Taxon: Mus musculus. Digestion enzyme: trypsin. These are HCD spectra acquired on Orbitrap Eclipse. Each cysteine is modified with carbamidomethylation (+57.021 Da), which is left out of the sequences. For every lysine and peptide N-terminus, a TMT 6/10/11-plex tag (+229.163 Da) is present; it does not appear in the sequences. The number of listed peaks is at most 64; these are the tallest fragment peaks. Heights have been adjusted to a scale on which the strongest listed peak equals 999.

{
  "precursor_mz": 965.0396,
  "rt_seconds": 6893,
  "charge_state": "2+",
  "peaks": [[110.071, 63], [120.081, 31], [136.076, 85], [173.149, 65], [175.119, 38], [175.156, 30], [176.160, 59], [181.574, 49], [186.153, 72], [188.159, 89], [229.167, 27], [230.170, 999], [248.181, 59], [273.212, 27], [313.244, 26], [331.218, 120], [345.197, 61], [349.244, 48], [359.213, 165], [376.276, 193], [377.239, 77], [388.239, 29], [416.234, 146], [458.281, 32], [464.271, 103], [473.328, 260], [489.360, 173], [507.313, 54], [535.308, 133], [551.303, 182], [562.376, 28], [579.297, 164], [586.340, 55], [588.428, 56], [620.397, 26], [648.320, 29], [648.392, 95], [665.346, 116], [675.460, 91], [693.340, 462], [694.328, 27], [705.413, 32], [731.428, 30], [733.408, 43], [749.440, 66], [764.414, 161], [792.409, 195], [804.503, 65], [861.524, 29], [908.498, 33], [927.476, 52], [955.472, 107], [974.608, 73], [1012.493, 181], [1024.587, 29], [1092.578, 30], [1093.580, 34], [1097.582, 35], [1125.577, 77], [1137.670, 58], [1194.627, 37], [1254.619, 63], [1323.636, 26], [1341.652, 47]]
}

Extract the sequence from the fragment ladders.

At charge 2+, a precursor m/z of 965.0396 gives a neutral mass of 1928.065 Da.

From a start of water plus a proton (19.018), the y ions read from the C-terminal end:
y2 489.360: +470.342 = tentatively K(+229.16) + L/I, order unknown
y3 588.428: +99.068 = V
y4 675.460: +87.032 = S
y5 804.503: +129.043 = E
y7 974.608: +170.105 = tentatively A + V, or G + L/I, order unknown
y8 1137.670: +163.062 = Y
MH+ minus the last y ion: 791.40 = a stretch of undetermined residues

Reading from the N-terminal end, the b series starts at a proton (1.007):
b1 359.213: +358.206 = E with the terminal +229.16
b2 416.234: +57.021 = G
b3 579.297: +163.063 = Y
b4 693.340: +114.043 = N
b5 792.409: +99.069 = V
b6 955.472: +163.063 = Y
b7 1012.493: +57.021 = G
b8 1125.577: +113.084 = L/I
b9 1254.619: +129.042 = E
b10 1341.652: +87.033 = S
Last b ion to MH+ minus water: 569.41 = a stretch of undetermined residues

The steps fix EGYNVYGLESV[470.342], where a mass stands for residues that they leave open. L = Leu or Ile.

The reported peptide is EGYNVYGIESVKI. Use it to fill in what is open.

The gap of 470.342 is K[TMT6plex]I, calculated 470.342.
Peptide mass: 1928.066 Da (calculated).

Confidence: firm, 99%
Labelled peaks: immonium Y 136.076; cleaved tag 230.170; a1 331.218; b1 359.213; a2 388.239; b2 416.234; y2 489.360; a3 551.303; b3 579.297; y3 588.428; a4 665.346; y4 675.460; b4 693.340; a5 764.414; b5 792.409; y5 804.503; a6 927.476; b6 955.472; y7 974.608; b7 1012.493; a8 1097.582; b8 1125.577; y8 1137.670; b9 1254.619; b10-H2O 1323.636; b10 1341.652